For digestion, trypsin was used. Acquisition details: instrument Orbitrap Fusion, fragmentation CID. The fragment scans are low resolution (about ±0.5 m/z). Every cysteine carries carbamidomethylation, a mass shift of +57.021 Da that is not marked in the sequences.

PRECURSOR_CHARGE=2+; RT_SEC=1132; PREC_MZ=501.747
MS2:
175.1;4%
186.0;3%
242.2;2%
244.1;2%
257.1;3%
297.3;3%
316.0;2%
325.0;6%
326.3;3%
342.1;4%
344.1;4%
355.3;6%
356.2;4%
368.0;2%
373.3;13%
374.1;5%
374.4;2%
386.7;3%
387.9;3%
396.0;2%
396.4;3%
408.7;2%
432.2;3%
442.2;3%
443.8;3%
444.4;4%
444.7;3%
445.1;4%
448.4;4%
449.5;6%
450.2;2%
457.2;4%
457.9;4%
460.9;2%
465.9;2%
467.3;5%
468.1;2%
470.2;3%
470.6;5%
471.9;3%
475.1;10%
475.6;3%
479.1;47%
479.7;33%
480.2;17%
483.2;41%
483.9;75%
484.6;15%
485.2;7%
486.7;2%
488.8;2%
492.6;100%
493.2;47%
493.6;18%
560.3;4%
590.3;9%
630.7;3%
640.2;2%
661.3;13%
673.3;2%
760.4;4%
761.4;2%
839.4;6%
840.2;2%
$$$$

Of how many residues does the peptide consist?
Its length is 9 residues.

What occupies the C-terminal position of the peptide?
Lysine (K).

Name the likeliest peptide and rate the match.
{"QNVADEQAK": "very high"}

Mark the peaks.
325.0 -> b3-NH3 | 342.1 -> b3 | 457.2 -> y4-H2O | 475.1 -> y4 | 492.6 -> precursor-H2O 2+ | 590.3 -> y5 | 640.2 -> b6-NH3 | 661.3 -> y6 | 760.4 -> y7 | 761.4 -> y7 isotope | 839.4 -> b8-NH3

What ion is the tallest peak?
m/z 492.6 is assigned as precursor-H2O 2+, that is, the whole peptide after loss of water.

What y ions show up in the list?
y4, y5, y6 and y7.

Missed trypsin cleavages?
No missed cleavages.